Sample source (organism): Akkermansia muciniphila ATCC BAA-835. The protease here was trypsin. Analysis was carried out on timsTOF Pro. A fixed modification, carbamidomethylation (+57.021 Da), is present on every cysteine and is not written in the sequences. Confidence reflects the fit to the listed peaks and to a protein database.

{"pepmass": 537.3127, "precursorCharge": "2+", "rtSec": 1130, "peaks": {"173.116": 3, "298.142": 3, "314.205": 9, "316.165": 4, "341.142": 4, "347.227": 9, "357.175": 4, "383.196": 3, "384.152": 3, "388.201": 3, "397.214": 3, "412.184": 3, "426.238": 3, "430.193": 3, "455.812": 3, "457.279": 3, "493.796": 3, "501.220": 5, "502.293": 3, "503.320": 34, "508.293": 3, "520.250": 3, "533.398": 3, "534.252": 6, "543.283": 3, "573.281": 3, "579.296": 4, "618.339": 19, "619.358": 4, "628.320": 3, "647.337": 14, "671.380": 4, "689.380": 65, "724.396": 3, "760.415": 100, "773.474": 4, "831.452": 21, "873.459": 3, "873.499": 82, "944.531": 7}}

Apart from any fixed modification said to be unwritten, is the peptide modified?
None to report.

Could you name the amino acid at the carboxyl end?
Lysine (K).

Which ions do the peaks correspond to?
314.205 [b3], 347.227 [y3], 493.796 [y10++], 503.320 [y5], 618.339 [y6], 628.320 [b7], 689.380 [y7], 760.415 [y8], 873.499 [y9]

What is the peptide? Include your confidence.
SLLAADGVSLK, probability 99%

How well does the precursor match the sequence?
Using the theoretical m/z of 537.3137, one obtains an error of -1.8 ppm.

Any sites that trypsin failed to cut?
The peptide contains none.

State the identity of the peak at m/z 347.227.
For m/z 347.227, the assignment is y3: the last 3 residues (SLK), charge 1+.

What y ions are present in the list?
y3, y5, y6, y7, y8, y9 and y10.